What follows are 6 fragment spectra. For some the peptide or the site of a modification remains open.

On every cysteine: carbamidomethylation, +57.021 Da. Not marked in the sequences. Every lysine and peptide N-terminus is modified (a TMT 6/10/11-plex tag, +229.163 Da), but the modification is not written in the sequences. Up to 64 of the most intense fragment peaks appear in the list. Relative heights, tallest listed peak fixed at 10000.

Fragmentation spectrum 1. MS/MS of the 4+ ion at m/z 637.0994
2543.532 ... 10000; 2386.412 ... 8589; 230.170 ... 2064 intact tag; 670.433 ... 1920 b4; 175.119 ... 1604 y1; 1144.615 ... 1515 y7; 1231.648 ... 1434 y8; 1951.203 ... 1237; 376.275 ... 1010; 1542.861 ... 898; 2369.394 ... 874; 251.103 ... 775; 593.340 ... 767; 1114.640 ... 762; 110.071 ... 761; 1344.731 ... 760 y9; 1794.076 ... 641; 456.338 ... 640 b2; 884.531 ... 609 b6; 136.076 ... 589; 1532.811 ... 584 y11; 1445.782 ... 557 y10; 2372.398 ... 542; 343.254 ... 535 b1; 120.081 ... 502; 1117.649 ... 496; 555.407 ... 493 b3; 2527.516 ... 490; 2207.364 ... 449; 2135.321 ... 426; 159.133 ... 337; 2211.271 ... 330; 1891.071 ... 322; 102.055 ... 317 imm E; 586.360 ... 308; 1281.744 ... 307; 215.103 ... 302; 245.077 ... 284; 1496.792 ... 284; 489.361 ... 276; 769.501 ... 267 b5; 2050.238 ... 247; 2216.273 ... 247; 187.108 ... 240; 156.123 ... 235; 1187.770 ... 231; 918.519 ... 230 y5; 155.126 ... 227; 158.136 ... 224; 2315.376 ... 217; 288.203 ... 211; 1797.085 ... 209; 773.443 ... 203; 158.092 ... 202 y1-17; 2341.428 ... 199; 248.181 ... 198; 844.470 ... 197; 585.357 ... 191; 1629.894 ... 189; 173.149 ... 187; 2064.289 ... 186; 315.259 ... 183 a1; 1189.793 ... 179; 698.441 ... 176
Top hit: LLVDVDESTLSPEEQKER (prob. 99%)
Error: -0.1 ppm
Bond coverage: 13 of 17
From protein: Splicing factor 3B subunit 1 (SF3B1, O75533)
Taxon: Homo sapiens
Measured neutral mass: 2544.368 Da

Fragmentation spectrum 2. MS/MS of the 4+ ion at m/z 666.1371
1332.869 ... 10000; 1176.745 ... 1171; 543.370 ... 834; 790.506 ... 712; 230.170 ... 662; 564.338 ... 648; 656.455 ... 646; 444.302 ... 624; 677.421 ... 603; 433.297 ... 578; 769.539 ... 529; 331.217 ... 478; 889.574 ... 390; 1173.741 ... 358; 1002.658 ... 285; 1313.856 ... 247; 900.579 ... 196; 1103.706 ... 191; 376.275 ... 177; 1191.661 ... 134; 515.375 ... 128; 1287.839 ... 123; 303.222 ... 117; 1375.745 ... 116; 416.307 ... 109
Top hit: not identified
Measured neutral mass: 2660.519 Da

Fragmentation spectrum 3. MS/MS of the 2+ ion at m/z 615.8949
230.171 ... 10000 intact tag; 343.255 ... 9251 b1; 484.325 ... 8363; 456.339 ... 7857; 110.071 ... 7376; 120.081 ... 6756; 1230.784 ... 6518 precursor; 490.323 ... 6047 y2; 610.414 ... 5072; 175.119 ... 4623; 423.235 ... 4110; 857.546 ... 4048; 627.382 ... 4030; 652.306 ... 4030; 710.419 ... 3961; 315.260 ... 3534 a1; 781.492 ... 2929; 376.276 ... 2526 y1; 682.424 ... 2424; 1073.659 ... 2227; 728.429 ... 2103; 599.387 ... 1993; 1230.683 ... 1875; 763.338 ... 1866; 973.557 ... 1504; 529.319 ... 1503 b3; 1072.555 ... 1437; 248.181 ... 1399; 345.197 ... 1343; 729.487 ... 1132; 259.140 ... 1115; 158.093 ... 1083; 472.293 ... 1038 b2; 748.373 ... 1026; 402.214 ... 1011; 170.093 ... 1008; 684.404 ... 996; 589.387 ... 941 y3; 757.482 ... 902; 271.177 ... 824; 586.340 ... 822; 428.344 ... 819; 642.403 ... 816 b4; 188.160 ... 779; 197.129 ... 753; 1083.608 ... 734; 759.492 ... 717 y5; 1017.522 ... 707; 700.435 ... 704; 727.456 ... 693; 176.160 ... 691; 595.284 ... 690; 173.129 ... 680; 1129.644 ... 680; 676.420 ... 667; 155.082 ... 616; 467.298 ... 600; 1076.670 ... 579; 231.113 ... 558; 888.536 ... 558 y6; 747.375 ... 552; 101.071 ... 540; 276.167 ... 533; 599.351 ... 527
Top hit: LEGIVNK (prob. 65%)
Measured neutral mass: 1229.775 Da

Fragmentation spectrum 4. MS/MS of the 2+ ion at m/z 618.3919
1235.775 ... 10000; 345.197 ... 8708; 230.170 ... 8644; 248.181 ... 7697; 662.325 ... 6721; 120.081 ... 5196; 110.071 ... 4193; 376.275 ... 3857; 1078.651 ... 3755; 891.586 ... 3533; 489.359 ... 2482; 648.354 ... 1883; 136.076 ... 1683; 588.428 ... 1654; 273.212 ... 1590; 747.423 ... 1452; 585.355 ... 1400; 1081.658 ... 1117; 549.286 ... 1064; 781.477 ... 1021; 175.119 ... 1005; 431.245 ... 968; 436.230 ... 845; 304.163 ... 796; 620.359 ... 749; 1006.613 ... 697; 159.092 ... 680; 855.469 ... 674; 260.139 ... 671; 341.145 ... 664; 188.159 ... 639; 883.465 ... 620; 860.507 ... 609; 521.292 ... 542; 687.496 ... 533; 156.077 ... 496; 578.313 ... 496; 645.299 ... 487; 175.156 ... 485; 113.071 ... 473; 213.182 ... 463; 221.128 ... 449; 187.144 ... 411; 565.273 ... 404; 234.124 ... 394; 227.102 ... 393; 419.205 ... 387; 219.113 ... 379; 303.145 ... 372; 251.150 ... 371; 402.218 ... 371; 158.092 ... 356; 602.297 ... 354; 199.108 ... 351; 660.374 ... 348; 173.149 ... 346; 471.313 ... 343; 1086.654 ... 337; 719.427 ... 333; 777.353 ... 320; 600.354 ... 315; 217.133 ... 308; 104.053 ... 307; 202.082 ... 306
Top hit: unknown
Measured neutral mass: 1234.769 Da

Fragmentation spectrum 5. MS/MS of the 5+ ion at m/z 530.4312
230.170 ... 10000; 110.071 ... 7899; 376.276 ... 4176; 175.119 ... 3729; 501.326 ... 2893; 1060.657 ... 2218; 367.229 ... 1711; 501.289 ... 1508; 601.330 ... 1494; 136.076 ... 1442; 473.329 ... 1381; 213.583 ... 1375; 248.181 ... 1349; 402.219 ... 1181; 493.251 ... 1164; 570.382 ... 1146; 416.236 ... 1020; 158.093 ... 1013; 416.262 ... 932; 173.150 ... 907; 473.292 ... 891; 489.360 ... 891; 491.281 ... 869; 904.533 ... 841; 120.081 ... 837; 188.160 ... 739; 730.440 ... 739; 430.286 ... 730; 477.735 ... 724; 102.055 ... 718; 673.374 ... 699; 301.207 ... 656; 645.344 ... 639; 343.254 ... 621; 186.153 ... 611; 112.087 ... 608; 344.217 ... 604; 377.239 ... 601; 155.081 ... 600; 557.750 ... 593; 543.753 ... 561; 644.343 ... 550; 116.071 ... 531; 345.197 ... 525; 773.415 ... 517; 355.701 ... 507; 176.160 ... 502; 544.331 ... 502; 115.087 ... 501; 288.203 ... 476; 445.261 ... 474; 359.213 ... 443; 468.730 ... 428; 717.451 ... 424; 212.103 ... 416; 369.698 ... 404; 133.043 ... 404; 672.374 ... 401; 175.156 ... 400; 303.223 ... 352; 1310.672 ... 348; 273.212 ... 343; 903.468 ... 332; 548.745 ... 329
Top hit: none found
Measured neutral mass: 2647.120 Da

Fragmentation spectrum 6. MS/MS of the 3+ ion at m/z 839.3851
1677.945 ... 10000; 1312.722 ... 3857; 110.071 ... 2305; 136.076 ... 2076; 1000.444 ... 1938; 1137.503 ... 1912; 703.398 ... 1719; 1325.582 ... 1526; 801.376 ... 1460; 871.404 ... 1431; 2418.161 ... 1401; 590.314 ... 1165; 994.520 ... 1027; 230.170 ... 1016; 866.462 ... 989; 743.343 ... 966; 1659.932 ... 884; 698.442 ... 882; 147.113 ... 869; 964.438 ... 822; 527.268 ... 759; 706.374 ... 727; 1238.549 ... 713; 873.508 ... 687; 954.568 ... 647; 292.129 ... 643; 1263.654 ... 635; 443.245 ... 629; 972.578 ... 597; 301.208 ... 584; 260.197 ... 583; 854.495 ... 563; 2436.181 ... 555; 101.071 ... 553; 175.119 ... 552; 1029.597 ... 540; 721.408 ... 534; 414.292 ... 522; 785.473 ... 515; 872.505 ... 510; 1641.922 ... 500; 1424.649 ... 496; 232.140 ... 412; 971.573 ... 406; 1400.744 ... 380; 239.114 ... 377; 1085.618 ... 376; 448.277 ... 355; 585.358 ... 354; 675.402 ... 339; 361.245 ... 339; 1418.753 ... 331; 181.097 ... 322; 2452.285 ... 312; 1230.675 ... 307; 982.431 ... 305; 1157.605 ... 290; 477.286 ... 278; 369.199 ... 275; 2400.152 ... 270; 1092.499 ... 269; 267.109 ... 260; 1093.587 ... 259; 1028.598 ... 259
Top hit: no reliable match
Measured neutral mass: 2515.133 Da

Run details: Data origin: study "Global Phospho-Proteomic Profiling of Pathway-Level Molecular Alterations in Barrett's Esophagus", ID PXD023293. The sample is from Homo sapiens. Cleavage enzyme: trypsin. The peptides were measured on Q Exactive HF-X. Fragment peaks have been charge-reduced to 1+ wherever their charge could be determined.